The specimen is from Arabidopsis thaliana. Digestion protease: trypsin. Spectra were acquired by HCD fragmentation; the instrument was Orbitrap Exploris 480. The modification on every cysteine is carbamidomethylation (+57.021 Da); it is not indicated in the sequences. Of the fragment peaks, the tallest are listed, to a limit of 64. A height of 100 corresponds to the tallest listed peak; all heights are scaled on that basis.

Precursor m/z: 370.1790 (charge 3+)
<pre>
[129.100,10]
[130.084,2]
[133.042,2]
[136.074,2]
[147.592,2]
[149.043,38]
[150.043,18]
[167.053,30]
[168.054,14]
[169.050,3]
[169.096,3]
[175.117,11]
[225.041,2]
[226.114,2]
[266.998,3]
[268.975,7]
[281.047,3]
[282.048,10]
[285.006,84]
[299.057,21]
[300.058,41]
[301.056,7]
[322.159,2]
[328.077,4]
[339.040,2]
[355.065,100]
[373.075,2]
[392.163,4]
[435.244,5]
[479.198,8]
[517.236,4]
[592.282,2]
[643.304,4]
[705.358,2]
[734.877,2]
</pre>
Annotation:
175.117 y1
392.163 y3
479.198 y4
592.282 y5
705.358 y6
517.236 b4
133.042 a1
Best hit: CDKLLSCGR
Conf.: 90%
Modifications: only the fixed ones
Elemental formula: C43H77N15O15S2
Calculated monoisotopic mass: 1107.5165 Da
Mass error: -1.2 ppm
Intensity explained: 7%
Backbone bonds with an ion: 5 of 8
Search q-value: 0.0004
Measured neutral mass: 1107.515 Da
Order taken from the database: C1-K3, C7-G8